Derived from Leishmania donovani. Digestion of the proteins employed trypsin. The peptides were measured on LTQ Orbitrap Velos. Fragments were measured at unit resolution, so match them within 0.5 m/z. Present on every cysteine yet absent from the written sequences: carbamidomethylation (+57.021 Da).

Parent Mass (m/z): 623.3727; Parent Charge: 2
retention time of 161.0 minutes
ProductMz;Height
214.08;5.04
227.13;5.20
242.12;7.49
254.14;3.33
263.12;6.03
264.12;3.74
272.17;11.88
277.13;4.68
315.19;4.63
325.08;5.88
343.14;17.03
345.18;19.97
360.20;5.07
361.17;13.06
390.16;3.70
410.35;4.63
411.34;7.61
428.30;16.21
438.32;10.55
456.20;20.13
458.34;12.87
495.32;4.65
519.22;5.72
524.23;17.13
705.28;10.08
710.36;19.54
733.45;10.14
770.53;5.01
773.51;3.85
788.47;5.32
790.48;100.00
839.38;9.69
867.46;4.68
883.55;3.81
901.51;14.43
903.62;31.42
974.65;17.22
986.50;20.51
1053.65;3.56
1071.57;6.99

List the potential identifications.
- TGLALGQFIGIR (confidence 0.99)

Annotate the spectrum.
{"254.14": "b3-H2O", "272.17": "b3", "315.19": "a4", "325.08": "b4-H2O", "343.14": "b4", "345.18": "y3", "428.30": "a5", "438.32": "b5-H2O", "456.20": "b5", "458.34": "y4", "495.32": "b6-H2O", "733.45": "y6", "770.53": "b8-H2O", "773.51": "y7-NH3", "788.47": "b8", "790.48": "y7", "883.55": "b9-H2O", "901.51": "b9", "903.62": "y8", "974.65": "y9", "1053.65": "b11-H2O", "1071.57": "b11"}

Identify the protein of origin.
fumarate reductase (NADH) (LdCL_350016700, A0A3Q8IJ78), residues 921 to 932 (shared; other genes: 2).

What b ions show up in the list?
b3, b4, b5, b8, b9 and b11.

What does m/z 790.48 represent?
mz=790.48; ion=y7; description=the last 7 residues (GQFIGIR), charge 1+